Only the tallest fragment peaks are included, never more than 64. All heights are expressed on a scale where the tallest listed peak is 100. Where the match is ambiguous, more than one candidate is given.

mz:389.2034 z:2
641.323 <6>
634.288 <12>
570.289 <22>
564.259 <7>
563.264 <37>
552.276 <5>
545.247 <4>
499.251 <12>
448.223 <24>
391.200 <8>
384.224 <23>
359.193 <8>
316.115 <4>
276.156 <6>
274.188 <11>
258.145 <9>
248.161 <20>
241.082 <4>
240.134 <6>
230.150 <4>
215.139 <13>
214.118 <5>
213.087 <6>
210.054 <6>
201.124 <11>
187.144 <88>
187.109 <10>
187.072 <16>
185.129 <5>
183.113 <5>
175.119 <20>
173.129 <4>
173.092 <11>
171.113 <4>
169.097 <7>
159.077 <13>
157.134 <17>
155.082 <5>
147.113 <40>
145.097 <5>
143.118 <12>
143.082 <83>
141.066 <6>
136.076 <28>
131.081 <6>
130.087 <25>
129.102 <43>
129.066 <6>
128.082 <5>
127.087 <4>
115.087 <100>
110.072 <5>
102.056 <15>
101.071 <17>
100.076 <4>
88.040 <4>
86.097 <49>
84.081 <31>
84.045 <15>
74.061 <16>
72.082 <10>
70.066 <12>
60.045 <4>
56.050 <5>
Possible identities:
  TLGEETK - likely
Measured neutral mass: 776.392 Da
Matched peaks:
74.061 → a1
84.045 → E-18 immonium
84.081 → K-17 immonium
86.097 → L/I immonium
102.056 → E immonium
129.102 → y1-18
130.087 → y1-17
147.113 → y1
187.144 → a2
215.139 → b2
230.150 → y2-18
248.161 → y2
316.115 → int(GEE)
359.193 → y3-18
545.247 → y5-18
563.264 → y5

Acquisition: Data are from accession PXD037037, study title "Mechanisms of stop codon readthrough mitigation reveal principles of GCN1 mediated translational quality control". The study's record names Caenorhabditis elegans and Homo sapiens. The proteins underwent trypsin digestion. Fragmentation: HCD; instrument: Q Exactive HF.